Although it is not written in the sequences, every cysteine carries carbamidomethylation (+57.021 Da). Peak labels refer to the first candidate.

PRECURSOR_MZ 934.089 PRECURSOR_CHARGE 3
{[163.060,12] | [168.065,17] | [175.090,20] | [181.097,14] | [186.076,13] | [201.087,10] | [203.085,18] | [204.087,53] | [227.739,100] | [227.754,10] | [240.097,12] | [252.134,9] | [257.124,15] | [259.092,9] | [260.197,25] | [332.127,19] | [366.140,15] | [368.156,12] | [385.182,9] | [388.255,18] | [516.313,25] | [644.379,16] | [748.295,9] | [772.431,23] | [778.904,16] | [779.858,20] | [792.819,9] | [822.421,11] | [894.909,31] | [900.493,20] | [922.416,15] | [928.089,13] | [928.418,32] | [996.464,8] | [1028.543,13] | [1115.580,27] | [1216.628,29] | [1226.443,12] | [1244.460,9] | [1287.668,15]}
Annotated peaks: {"a_2": 175.09, "int(AE)": 201.09, "b_2": 203.09, "int(QQ)": 257.12, "int(EE)": 259.09, "y_2": 260.20, "b_3": 332.13, "int(QQQ)": 385.18, "y_3": 388.26, "y_4": 516.31, "y_5": 644.38, "y_6": 772.43, "y_14++": 778.90, "y_15++": 822.42, "y_7": 900.49, "parent-H2O+++": 928.09, "parent-NH3+++": 928.42, "y_8": 1028.54, "y_9": 1115.58, "y_10": 1216.63, "b_13-H2O": 1226.44, "b_13": 1244.46, "y_11": 1287.67}
Match: MAEESSSSSSSSSPTAATSQQQQQQLK
How sure: firm
Could also be: nothing close
Modified residues: none
Formula: C109H182N34O50S
Bonds covered: 14 of 26
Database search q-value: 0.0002

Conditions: The proteins had been digested by trypsin. Fragmentation: HCD.